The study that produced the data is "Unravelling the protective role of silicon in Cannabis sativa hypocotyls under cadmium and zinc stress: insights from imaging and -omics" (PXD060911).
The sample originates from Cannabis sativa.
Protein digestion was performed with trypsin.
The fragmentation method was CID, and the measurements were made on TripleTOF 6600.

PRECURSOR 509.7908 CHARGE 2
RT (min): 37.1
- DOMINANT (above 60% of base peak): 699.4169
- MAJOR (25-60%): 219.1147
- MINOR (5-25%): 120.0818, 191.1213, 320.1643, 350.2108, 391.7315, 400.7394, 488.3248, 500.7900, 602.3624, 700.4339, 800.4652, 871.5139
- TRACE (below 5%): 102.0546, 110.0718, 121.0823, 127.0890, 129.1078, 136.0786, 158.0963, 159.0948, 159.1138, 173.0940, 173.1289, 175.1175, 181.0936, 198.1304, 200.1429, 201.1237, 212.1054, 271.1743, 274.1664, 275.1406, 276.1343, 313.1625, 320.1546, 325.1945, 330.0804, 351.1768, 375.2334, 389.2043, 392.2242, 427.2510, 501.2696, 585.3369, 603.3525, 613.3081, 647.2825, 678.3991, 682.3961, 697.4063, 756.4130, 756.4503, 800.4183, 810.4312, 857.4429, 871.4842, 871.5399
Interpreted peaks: 699.4169 = y6, 219.1147 = b2, 120.0818 = immonium F, 800.4652 = y7, 191.1213 = a2, 602.3624 = y5, 350.2108 = y6(2+), 320.1643 = b3, 391.7315 = y7-H2O(2+), 500.7900 = parent-H2O(2+), 488.3248 = y4, 871.5139 = y8, 400.7394 = y7(2+), 375.2334 = y3, 173.0940 = int(AT), 175.1175 = y1, 682.3961 = y6-NH3, 212.1054 = int(PN), 173.1289 = int(LS-CO), 585.3369 = y5-NH3, 201.1237 = int(LS), 271.1743 = y2-NH3, 392.2242 = y7-NH3(2+), 427.2510 = y8-H2O(2+), 501.2696 = parent-NH3(2+)
Best candidate: FATPNLSLR
Confidence: 0.99
Competing matches: n/a
PTMs: none; Theoretical neutral mass: 1017.5607 Da; Error: +6.2 ppm; Share of listed intensity explained: 82%; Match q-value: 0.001; Observed mass: 1017.567 Da; Order taken from the database: S7-L8